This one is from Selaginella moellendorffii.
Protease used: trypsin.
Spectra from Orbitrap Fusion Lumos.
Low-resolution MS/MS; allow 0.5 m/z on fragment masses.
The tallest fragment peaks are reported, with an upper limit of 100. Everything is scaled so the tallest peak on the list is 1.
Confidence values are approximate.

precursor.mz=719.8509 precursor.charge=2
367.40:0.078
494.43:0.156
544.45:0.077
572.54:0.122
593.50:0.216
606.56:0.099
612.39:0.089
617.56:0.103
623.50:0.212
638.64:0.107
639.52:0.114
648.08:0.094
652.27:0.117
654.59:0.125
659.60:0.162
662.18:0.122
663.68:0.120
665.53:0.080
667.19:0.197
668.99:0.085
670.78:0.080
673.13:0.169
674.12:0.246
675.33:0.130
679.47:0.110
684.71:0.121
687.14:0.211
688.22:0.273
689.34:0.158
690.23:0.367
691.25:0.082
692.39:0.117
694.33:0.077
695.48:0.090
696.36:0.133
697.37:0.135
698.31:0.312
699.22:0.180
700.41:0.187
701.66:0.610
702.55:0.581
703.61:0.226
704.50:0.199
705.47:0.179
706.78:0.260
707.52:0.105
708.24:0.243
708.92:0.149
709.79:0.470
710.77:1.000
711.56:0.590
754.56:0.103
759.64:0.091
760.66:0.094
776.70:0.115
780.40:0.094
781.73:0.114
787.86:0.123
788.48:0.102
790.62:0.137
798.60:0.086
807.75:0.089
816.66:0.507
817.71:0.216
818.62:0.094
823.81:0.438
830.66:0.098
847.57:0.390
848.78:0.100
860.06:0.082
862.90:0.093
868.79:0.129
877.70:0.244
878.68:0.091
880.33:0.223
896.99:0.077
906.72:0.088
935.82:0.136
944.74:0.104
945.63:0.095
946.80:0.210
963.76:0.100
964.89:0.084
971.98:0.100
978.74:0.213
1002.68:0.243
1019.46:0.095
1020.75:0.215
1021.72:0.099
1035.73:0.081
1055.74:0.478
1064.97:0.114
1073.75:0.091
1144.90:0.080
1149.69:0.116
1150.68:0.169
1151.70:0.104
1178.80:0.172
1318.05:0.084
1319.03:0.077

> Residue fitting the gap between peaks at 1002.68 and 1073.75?
That is a gap of 71.07, so it matches alanine (A) (residue mass 71.04).

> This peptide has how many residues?
14 amino acid residues.

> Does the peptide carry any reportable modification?
No reportable modification.

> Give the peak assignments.
606.56 (y6), 816.66 (y8 +PI), 1002.68 (y10 +GE), 1073.75 (y11 +A), 1144.90 (y12 +A), 494.43 (b5), 623.50 (b6 +E), 710.77 (precursor-H2O++), 817.71 (y8 M+1)

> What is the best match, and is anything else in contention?
FFAAGEPIEGGTSR (highly likely, 95%)

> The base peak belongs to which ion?
m/z 710.77, ion precursor-H2O++, the whole peptide after loss of water.

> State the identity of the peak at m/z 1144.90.
The ion y12 accounts for m/z 1144.90: the last 12 residues (AAGEPIEGGTSR), charge 1+.

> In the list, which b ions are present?
b5 and b6.

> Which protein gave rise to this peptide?
PLAT domain-containing protein (SELMODRAFT_446215, D8SPM1), residues 580 to 593.